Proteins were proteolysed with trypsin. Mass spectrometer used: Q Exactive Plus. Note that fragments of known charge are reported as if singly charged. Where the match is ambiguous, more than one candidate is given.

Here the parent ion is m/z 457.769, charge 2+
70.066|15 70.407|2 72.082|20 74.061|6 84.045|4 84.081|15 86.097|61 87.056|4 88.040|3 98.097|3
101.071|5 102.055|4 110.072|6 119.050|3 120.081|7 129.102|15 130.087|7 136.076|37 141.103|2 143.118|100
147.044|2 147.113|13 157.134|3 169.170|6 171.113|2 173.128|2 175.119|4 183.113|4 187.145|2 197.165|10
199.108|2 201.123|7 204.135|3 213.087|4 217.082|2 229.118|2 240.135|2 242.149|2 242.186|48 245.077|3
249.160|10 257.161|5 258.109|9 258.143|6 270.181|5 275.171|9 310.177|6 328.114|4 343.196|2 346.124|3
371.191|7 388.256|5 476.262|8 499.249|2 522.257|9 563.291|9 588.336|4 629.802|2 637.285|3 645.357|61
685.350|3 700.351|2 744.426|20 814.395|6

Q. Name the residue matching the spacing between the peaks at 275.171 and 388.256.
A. The spacing comes out at 113.085. That corresponds to leucine or isoleucine (L/I), residue mass 113.084.

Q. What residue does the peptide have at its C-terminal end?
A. That is lysine (K).

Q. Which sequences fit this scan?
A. (+57.02)-LVGEALQK (0.85)

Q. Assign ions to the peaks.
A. 72.08 [immonium V]; 84.05 [immonium E-H2O]; 84.08 [immonium K-NH3]; 86.10 [immonium L/I]; 101.07 [immonium Q]; 102.06 [immonium E]; 129.10 [y1-H2O]; 130.09 [y1-NH3]; 143.12 [a1]; 147.11 [y1]; 171.11 [b1]; 242.15 [int. LQ]; 242.19 [a2]; 257.16 [y2-H2O]; 258.11 [int. GEA]; 258.14 [y2-NH3]; 270.18 [b2]; 275.17 [y2]; 371.19 [int. GEAL]; 388.26 [y3]; 588.34 [y5]; 645.36 [y6]; 744.43 [y7]

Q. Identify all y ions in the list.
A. y1, y2, y3, y5, y6 and y7.

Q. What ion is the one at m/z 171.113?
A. m/z 171.113: b1, the first residue (L), charge 1+.

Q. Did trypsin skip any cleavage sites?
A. Missed sites: 0.